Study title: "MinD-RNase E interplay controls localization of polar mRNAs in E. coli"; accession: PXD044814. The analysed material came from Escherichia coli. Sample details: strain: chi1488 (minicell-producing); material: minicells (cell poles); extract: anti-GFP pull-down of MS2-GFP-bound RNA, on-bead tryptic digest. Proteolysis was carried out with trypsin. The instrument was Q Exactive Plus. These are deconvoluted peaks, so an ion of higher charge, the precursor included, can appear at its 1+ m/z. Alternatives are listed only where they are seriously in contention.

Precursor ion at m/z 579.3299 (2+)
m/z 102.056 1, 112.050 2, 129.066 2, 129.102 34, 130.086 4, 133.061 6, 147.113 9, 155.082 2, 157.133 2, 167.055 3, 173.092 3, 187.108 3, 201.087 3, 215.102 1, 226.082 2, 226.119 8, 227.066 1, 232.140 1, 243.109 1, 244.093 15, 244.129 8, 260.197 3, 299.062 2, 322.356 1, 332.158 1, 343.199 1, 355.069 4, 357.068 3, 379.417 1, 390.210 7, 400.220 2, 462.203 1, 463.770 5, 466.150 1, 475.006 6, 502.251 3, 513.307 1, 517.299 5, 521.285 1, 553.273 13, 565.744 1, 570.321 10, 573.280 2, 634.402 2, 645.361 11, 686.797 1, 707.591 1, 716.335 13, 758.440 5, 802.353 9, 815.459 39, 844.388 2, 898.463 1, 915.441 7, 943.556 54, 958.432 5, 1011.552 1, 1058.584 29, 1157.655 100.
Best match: VDKGIQEQLK
Confidence: confident, 99%
Mods: none | Precursor error: +0.1 ppm | Matched intensity: 69% | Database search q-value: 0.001 | Protein match: Elongation factor G (fusA, P0A6N0) | Location: 553-562 | Order not fixed by the main ion series: E7-Q8
Peak assignments:
m/z 102.056 1 [immonium E], 112.050 2 [?], 129.066 2 [?], 129.102 34 [y1-H2O], 130.086 4 [y1-NH3], 133.061 6 [?], 147.113 9 [y1], 155.082 2 [?], 157.133 2 [?], 167.055 3 [?], 173.092 3 [?], 187.108 3 [a2], 201.087 3 [?], 215.102 1 [b2], 226.082 2 [?], 226.119 8 [?], 227.066 1 [?], 232.140 1 [?], 243.109 1 [?], 244.093 15 [?], 244.129 8 [?], 260.197 3 [y2], 299.062 2 [?], 322.356 1 [?], 332.158 1 [?], 343.199 1 [b3], 355.069 4 [?], 357.068 3 [?], 379.417 1 [?], 390.210 7 [?], 400.220 2 [b4], 462.203 1 [?], 463.770 5 [y8-NH3^2+], 466.150 1 [?], 475.006 6 [?], 502.251 3 [?], 513.307 1 [b5], 517.299 5 [y4], 521.285 1 [y9-NH3^2+], 553.273 13 [?], 565.744 1 [?], 570.321 10 [p-H2O^2+], 573.280 2 [?], 634.402 2 [?], 645.361 11 [y5], 686.797 1 [?], 707.591 1 [?], 716.335 13 [?], 758.440 5 [y6], 802.353 9 [?], 815.459 39 [y7], 844.388 2 [?], 898.463 1 [b8], 915.441 7 [?], 943.556 54 [y8], 958.432 5 [?], 1011.552 1 [b9], 1058.584 29 [y9], 1157.655 100 [p].